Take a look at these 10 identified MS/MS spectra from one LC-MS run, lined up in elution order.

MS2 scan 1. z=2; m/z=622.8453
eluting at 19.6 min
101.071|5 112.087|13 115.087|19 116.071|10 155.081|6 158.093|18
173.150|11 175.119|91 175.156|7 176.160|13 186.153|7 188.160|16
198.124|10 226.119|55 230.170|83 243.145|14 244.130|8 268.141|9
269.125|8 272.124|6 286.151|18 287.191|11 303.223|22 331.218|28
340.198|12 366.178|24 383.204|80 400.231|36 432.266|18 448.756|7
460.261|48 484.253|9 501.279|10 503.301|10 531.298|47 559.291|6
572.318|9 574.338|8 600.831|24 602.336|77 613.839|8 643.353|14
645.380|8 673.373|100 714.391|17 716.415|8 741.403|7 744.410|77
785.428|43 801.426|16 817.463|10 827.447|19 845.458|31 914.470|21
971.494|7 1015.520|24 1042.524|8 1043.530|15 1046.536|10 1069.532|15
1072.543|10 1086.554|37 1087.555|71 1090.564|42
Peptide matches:
1. [TMT6plex]-TEAAAATPQR 99%
Modifications: a TMT 6/10/11-plex tag on the N-terminus; Elemental formula: C49[13C]4H90N15[15N]O18; Error: +3.0 ppm; Matched intensity: 70%; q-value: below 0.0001
Interpreted peaks:
101.071 immonium Q
112.087 immonium R-NH3
158.093 y1-NH3+
175.119 y1+
198.124 int PQ-CO
226.119 int PQ
230.170 whole tag
244.130 int AAT
272.124 int EAA
286.151 y2-NH3+
303.223 a1+
331.218 b1+
383.204 y3-NH3+
400.231 y3+
432.266 a2+
460.261 b2+
484.253 y4-NH3+
501.279 y4+
503.301 a3+
531.298 b3+
572.318 y5+
574.338 a4+
602.336 b4+
613.839 prec-H2O++
643.353 y6+
645.380 a5+
673.373 b5+
714.391 y7+
716.415 a6+
744.410 b6+
785.428 y8+
817.463 a7+
827.447 b7-H2O+
845.458 b7+
914.470 y9+

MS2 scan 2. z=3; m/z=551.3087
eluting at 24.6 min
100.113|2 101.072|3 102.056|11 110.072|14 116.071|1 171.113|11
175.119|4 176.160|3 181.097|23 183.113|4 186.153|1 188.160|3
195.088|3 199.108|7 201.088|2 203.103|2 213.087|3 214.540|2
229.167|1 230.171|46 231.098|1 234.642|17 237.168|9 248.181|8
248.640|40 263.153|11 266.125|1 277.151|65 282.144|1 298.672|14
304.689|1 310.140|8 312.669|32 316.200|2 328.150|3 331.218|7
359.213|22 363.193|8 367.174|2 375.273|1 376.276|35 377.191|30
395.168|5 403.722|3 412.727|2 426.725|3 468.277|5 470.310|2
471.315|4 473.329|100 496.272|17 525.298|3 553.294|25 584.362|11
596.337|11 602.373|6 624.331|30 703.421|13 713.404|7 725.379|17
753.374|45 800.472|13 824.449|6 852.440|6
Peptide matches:
1. [TMT6plex]-EHGAEVPTEPK[TMT6plex] 99%
Modifications: a TMT 6/10/11-plex tag on the N-terminus and a TMT 6/10/11-plex tag on K11; Elemental formula: C67[13C]8H120N16[15N]2O23; Error: +3.6 ppm; Matched intensity: 86%; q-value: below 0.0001
Interpreted peaks:
102.056 immonium E
110.072 immonium H
171.113 int PT-CO
181.097 int PT-H2O
195.088 int HG
199.108 int PT
201.088 int AE
203.103 int TE-CO
213.087 int TE-H2O
230.171 whole tag
231.098 int TE
237.168 y2++
248.640 b2++
266.125 int HGA
277.151 b3++
310.140 int PTE-H2O
312.669 b4++
328.150 int PTE
331.218 a1+
359.213 b1+
376.276 y1+
377.191 b5++
395.168 int HGAE
426.725 b6++
468.277 a2+
473.329 y2+
496.272 b2+
525.298 a3+
553.294 b3+
584.362 y3-H2O+
596.337 a4+
602.373 y3+
624.331 b4+
703.421 y4+
725.379 a5+
753.374 b5+
800.472 y5+
824.449 a6+
852.440 b6+

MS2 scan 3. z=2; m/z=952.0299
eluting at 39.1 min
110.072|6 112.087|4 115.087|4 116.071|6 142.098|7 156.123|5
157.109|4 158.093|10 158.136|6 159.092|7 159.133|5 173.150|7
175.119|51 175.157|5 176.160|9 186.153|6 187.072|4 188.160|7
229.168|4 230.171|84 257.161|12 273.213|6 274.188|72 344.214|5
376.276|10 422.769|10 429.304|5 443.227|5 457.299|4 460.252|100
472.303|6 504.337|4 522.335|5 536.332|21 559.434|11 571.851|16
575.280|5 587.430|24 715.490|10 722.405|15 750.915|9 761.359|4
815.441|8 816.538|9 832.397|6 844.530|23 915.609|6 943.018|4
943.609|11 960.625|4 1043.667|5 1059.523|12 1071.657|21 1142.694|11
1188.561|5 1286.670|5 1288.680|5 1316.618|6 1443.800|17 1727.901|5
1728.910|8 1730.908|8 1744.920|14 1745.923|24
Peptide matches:
1. [TMT6plex]-K[TMT6plex]QEVQAWDGEVR 99%
Modifications: a TMT 6/10/11-plex tag on the N-terminus and a TMT 6/10/11-plex tag on K1; Elemental formula: C78[13C]8H137N21[15N]2O25; Error: +4.6 ppm; Matched intensity: 71%; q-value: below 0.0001
Interpreted peaks:
112.087 immonium R-NH3
157.109 y1-H2O+
158.093 y1-NH3+
159.092 immonium W
175.119 y1+
187.072 int GE
230.171 whole tag
257.161 y2-NH3+
274.188 y2+
443.227 y4-NH3+
460.252 y4+
559.434 a1+
571.851 b6++
575.280 y5+
587.430 b1+
715.490 b2+
722.405 b8++
750.915 b9++
761.359 y6+
815.441 b10++
816.538 a3+
832.397 y7+
844.530 b3+
943.018 prec-H2O++
1043.667 a5+
1059.523 y9+
1071.657 b5+
1142.694 b6+
1188.561 y10+
1316.618 y11+
1443.800 b8+

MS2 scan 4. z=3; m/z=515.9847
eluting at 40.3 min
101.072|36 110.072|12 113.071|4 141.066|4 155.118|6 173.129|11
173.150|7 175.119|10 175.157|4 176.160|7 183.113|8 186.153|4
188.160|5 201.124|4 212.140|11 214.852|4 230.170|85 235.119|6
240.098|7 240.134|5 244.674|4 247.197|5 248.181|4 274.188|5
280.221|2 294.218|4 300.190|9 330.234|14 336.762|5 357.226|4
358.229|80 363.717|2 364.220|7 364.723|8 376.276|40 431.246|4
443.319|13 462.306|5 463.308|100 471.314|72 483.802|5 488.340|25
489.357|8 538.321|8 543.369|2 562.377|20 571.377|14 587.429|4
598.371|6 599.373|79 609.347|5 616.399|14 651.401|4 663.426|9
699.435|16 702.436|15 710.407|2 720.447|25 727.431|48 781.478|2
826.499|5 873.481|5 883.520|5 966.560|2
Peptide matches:
1. [TMT6plex]-QLQQVGTVSK[TMT6plex] 99%
Modifications: a TMT 6/10/11-plex tag on the N-terminus and a TMT 6/10/11-plex tag on K10; Elemental formula: C62[13C]8H122N16[15N]2O20; Error: +2.0 ppm; Matched intensity: 75%; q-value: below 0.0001
Interpreted peaks:
101.072 immonium Q
173.129 int TV-CO
183.113 int TV-H2O
201.124 int TV
230.170 whole tag
330.234 a1+
358.229 b1+
376.276 y1+
443.319 a2+
463.308 y2+
471.314 b2+
538.321 y8++
562.377 y3+
571.377 a3+
599.373 b3+
663.426 y4+
699.435 a4+
702.436 y5-H2O+
710.407 b4-NH3+
720.447 y5+
727.431 b4+
826.499 b5+
883.520 b6+
966.560 b7-H2O+

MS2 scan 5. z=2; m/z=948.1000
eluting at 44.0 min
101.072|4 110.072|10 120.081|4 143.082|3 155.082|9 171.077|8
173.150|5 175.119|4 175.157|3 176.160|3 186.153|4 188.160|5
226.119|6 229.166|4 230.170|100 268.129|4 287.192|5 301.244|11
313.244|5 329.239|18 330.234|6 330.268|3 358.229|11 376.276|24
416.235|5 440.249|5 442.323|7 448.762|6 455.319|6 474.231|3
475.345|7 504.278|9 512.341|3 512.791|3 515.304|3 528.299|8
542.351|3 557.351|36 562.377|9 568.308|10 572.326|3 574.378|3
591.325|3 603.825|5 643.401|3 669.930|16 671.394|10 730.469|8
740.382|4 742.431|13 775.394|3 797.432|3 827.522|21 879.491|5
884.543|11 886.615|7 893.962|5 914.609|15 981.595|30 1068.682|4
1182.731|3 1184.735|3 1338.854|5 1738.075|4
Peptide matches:
1. [TMT6plex]-VLDK[TMT6plex]PGPPASVK[TMT6plex] 99%
Modifications: a TMT 6/10/11-plex tag on the N-terminus, a TMT 6/10/11-plex tag on K4 and a TMT 6/10/11-plex tag on K12; Elemental formula: C79[13C]12H154N17[15N]3O22; Error: -0.3 ppm; Matched intensity: 58%; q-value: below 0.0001
Interpreted peaks:
230.170 whole tag
301.244 a1+
329.239 b1+
376.276 y1+
442.323 b2+
475.345 y2+
512.341 int K[TMT6plex]PG
557.351 b3+
562.377 y3+
669.930 y9++
730.469 y5+
827.522 y6+
884.543 y7+
886.615 a4+
914.609 b4+
981.595 y8+
1068.682 b6+
1338.854 y9+

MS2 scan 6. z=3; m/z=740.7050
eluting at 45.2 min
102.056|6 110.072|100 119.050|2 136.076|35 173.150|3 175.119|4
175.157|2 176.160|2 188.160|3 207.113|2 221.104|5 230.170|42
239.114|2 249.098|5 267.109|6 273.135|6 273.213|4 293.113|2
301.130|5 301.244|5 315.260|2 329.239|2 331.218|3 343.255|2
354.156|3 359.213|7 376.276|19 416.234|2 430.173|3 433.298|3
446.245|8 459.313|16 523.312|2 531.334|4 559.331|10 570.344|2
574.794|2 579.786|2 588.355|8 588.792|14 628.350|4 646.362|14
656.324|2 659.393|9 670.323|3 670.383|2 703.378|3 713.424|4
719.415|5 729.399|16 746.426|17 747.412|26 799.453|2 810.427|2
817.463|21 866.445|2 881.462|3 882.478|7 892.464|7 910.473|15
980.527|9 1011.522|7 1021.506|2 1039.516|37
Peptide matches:
1. [TMT6plex]-ESLSTYEHYASAEM[Oxidation]K[TMT6plex] 99%
Modifications: a TMT 6/10/11-plex tag on the N-terminus, oxidation on M14 and a TMT 6/10/11-plex tag on K15; Elemental formula: C91[13C]8H152N20[15N]2O33S; Error: +4.9 ppm; Matched intensity: 89%; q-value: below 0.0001
Interpreted peaks:
102.056 immonium E
110.072 immonium H
136.076 immonium Y
230.170 whole tag
239.114 int EH-CO
249.098 int EH-H2O
267.109 int EH
273.135 int HY-CO
293.113 int YE
301.130 int HY
331.218 a1+
359.213 b1+
376.276 y1+
430.173 int YEH
446.245 b2+
459.313 y2-CH4SO+
523.312 y2+
531.334 a3+
559.331 b3+
579.786 b8-H2O++
588.355 y3-CH4SO+
588.792 b8++
628.350 b4-H2O+
646.362 b4+
659.393 y4-CH4SO+
670.323 b9++
719.415 a5+
729.399 b5-H2O+
746.426 y5-CH4SO+
747.412 b5+
810.427 y5+
817.463 y6-CH4SO+
881.462 y6+
882.478 a6+
892.464 b6-H2O+
910.473 b6+
980.527 y7-CH4SO+
1011.522 a7+
1021.506 b7-H2O+
1039.516 b7+

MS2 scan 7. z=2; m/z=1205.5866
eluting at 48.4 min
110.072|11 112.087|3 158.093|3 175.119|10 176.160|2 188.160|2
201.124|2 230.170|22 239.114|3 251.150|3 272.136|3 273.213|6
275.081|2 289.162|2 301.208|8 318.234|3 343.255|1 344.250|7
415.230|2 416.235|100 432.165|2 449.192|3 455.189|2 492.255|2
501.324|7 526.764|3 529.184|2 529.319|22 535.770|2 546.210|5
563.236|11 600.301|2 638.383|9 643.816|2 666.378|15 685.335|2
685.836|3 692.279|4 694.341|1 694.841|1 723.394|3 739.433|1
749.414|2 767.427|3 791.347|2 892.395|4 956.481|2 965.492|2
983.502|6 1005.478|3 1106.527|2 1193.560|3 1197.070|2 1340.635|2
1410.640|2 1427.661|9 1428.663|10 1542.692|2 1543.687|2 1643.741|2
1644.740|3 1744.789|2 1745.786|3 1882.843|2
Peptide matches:
1. [TMT6plex]-ADIHTTDSFSTLTVENC[Carbamidomethyl]NR 99%
Modifications: a TMT 6/10/11-plex tag on the N-terminus and carbamidomethylation on C17; Elemental formula: C97[13C]4H161N28[15N]O37S; Error: +6.3 ppm; Matched intensity: 90%; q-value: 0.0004
Interpreted peaks:
110.072 immonium H
112.087 immonium R-NH3
158.093 y1-NH3+
175.119 y1+
201.124 int TV
230.170 whole tag
239.114 int HT
251.150 int IH
272.136 y2-NH3+
273.213 a1+
275.081 int NC[Carbamidomethyl]
289.162 y2+
301.208 b1+
416.235 b2+
432.165 y3-NH3+
449.192 y3+
455.189 int HTTD
501.324 a3+
529.319 b3+
546.210 y4-NH3+
563.236 y4+
600.301 b9-H2O++
638.383 a4+
643.816 b10-H2O++
666.378 b4+
692.279 y5+
694.341 b11-H2O++
694.841 b11-H2O++ iso1
739.433 a5+
749.414 b5-H2O+
767.427 b5+
791.347 y6+
892.395 y7+
965.492 b7-H2O+
983.502 b7+
1005.478 y8+
1106.527 y9+
1193.560 y10+
1197.070 prec-NH3++
1340.635 y11+
1410.640 y12-NH3+
1427.661 y12+
1428.663 y12+ iso1
1542.692 y13+
1543.687 y13+ iso1
1643.741 y14+
1644.740 y14+ iso1
1744.789 y15+
1745.786 y15+ iso1

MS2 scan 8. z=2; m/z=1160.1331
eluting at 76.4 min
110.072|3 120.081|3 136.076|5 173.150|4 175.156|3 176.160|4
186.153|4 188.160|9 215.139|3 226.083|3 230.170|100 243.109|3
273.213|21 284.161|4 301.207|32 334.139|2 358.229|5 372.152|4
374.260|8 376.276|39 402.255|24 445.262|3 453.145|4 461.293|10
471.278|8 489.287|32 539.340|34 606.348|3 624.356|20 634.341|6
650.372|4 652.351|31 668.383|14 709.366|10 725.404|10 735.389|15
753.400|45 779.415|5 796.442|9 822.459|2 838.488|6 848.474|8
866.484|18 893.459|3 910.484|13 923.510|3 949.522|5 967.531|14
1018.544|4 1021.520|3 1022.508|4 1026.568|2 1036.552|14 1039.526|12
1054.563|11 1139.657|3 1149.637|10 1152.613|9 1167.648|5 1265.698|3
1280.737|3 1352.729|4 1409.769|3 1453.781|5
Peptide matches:
1. [TMT6plex]-ATSYTITSLIENQEYK[TMT6plex] 99%
Modifications: a TMT 6/10/11-plex tag on the N-terminus and a TMT 6/10/11-plex tag on K16; Elemental formula: C98[13C]8H169N21[15N]2O34; Error: +4.5 ppm; Matched intensity: 90%; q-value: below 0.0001
Interpreted peaks:
136.076 immonium Y
215.139 int TI
230.170 whole tag
243.109 int NQ
273.213 a1+
301.207 b1+
372.152 int ENQ
374.260 a2+
376.276 y1+
402.255 b2+
461.293 a3+
471.278 b3-H2O+
489.287 b3+
539.340 y2+
624.356 a4+
634.341 b4-H2O+
650.372 y3-H2O+
652.351 b4+
668.383 y3+
725.404 a5+
735.389 b5-H2O+
753.400 b5+
779.415 y4-NH3+
796.442 y4+
838.488 a6+
848.474 b6-H2O+
866.484 b6+
893.459 y5-NH3+
910.484 y5+
949.522 b7-H2O+
967.531 b7+
1021.520 y6-H2O+
1022.508 y6-NH3+
1026.568 a8+
1036.552 b8-H2O+
1039.526 y6+
1054.563 b8+
1139.657 a9+
1149.637 b9-H2O+
1152.613 y7+
1167.648 b9+
1265.698 y8+
1280.737 b10+
1352.729 y9+
1409.769 b11+
1453.781 y10+

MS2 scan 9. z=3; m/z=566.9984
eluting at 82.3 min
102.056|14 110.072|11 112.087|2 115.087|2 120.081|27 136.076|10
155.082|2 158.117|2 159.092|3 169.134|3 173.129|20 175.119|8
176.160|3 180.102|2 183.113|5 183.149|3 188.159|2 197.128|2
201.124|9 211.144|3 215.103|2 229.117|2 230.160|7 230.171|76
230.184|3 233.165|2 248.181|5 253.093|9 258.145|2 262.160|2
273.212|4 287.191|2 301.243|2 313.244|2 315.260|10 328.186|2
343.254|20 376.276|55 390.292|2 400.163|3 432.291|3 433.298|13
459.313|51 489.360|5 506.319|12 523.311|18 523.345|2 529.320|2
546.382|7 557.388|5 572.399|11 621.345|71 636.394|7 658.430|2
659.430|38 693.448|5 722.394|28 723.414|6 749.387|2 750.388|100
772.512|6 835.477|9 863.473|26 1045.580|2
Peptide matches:
1. [TMT6plex]-LYDEIISLM[Oxidation]K[TMT6plex] 99%
Modifications: a TMT 6/10/11-plex tag on the N-terminus, oxidation on M9 and a TMT 6/10/11-plex tag on K10; Elemental formula: C72[13C]8H133N13[15N]2O22S; Error: +3.2 ppm; Matched intensity: 78%; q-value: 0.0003
Interpreted peaks:
102.056 immonium E
136.076 immonium Y
173.129 int IS-CO
183.113 int IS-H2O
201.124 int IS
230.160 y2-CH4SO++
230.171 whole tag
262.160 y2++
315.260 a1+
343.254 b1+
376.276 y1+
459.313 y2-CH4SO+
506.319 b2+
523.311 y2+
572.399 y3-CH4SO+
621.345 b3+
636.394 y3+
659.430 y4-CH4SO+
722.394 a4+
750.388 b4+
772.512 y5-CH4SO+
835.477 a5+
863.473 b5+
1045.580 b7-H2O+

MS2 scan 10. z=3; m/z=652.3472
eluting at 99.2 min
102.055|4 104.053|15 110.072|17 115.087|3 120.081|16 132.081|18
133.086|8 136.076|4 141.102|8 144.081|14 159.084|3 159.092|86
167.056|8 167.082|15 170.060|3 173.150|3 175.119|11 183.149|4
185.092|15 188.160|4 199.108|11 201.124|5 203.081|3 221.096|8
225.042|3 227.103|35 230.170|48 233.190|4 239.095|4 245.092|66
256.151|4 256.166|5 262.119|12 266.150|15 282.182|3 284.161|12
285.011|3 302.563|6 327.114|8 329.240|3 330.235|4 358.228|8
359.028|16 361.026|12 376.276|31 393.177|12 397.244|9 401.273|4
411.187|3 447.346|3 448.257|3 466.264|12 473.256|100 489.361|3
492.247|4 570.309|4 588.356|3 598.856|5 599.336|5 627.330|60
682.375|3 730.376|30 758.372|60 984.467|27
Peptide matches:
1. [TMT6plex]-GADPGMPEPSVLSLLWG 90%
Modifications: a TMT 6/10/11-plex tag on the N-terminus; Elemental formula: C86[13C]4H140N19[15N]O26S; Error: +6.4 ppm; Matched intensity: 62%; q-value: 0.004
Interpreted peaks:
102.055 immonium E
104.053 immonium M
159.092 immonium W
167.082 int PS-H2O
185.092 int PS
199.108 int PE-CO
201.124 int LS
227.103 int PE
230.170 whole tag
262.119 y2+
266.150 int PSV-H2O
284.161 int PSV
330.235 a2+
358.228 b2+
397.244 int PSVL
411.187 int PEPS
473.256 b3+
570.309 b4+
599.336 a5+
627.330 b5+
730.376 a6+
758.372 b6+
984.467 b8+

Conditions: Sample organism: Mus musculus. Protease used: trypsin. The instrument in this experiment was Q Exactive HF.